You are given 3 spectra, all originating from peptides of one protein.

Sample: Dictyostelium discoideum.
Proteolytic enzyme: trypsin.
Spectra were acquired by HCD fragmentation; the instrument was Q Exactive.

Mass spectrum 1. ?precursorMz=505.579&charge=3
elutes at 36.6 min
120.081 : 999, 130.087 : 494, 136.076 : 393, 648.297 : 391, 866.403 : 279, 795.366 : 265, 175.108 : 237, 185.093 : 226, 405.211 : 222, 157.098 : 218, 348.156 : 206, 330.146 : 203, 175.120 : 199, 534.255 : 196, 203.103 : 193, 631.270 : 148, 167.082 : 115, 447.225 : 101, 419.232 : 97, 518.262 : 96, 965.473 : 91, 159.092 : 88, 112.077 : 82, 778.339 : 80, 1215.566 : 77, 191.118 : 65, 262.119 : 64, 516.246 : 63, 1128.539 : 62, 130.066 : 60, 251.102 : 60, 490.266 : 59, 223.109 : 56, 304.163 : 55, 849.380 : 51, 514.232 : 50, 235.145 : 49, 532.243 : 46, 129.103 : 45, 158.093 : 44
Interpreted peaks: 175.120 y1 +R; 304.163 y2 +E; 405.211 y3 +T; 534.255 y4 +E; 648.297 y5 +N; 795.366 y6 +F; 866.403 y7 +A; 965.473 y8 +V; 1128.539 y9 +Y; 1215.566 y10 +S; 203.103 b2 +TT; 158.093 y1-NH3; 516.246 y4-H2O; 631.270 y5-NH3; 778.339 y6-NH3; 849.380 y7-NH3; 185.093 b2-H2O; 532.243 b5-H2O; 175.108 a2; 223.109 internal SY-CO; 251.102 internal SY; 262.119 internal FN; 330.146 internal PSY-H2O; 348.156 internal PSY; 447.225 internal PSYV; 518.262 internal PSYVA; 120.081 Imm-F; 136.076 Imm-Y
Candidate: TTPSYVAFNETER (confident, 99%)

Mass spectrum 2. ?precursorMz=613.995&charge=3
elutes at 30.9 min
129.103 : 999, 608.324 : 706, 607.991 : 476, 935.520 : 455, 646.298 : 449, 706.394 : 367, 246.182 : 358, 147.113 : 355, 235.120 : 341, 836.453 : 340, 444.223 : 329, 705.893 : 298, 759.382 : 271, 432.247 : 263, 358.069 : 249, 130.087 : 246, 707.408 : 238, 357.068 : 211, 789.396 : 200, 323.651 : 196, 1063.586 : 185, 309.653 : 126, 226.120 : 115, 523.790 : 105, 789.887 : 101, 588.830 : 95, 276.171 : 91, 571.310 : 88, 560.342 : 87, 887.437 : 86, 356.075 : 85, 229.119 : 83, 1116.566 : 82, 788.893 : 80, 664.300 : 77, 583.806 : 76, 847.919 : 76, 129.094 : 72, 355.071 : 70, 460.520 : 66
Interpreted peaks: 147.113 y1 +K; 246.182 y2 +V; 432.247 y4 +GE; 560.342 y5 +K; 707.408 y6 +F; 836.453 y7 +E; 935.520 y8 +V; 1063.586 y9 +Q; 705.893 y12^2+ +PHL; 664.300 b6; 129.103 y1-H2O; 130.087 y1-NH3; 646.298 b6-H2O; 323.651 b6-H2O^2+; 759.382 b7-H2O; 887.437 b8-H2O; 444.223 b8-H2O^2+; 788.893 b14-H2O^2+; 607.991 parent-H2O^3+; 608.324 parent-NH3^3+; 229.119 internal VE; 235.120 internal PH; 276.171 internal FK; 706.394 y12^2+ iso1
Candidate: EGDKPHLQVEFKGEVK (confident, 99%)

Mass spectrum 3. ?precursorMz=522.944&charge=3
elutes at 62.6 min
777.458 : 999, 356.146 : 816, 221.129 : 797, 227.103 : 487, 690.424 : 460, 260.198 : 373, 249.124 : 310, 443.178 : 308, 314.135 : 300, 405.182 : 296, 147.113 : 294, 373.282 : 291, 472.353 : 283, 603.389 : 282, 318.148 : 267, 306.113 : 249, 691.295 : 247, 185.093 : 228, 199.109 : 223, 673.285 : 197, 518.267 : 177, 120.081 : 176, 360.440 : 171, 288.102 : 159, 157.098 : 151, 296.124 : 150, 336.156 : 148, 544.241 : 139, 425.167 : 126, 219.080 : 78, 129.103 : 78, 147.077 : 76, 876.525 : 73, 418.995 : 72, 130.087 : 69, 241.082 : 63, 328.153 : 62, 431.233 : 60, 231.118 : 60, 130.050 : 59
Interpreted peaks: 147.113 y1 +K; 260.198 y2 +L; 373.282 y3 +L; 472.353 y4 +V; 603.389 y5 +M; 690.424 y6 +S; 777.458 y7 +S; 876.525 y8 +V; 249.124 b2 +TF; 336.156 b3 +S; 691.295 b6 +PEE; 129.103 y1-H2O; 130.087 y1-NH3; 318.148 b3-H2O; 544.241 b5-H2O; 673.285 b6-H2O; 221.129 a2; 157.098 internal SP-CO; 185.093 internal SP; 199.109 internal PE-CO; 219.080 internal SM; 227.103 internal PE; 231.118 internal MV; 288.102 internal SSM-H2O; 296.124 internal SPE-H2O; 306.113 internal SSM; 314.135 internal SPE; 356.146 internal PEE; 405.182 internal VSSM; 431.233 internal SMVL; 443.178 internal SPEE; 120.081 Imm-F
Candidate: TFSPEEVSSMVLLK (confident, 99%)

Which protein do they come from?
Heat shock cognate 70 kDa protein 2 (hspE-1, Q557E0).

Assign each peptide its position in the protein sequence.
TTPSYVAFNETER (35-47), EGDKPHLQVEFKGEVK (96-111), TFSPEEVSSMVLLK (112-125).

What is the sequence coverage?
43 of the 632 residues, or 7%.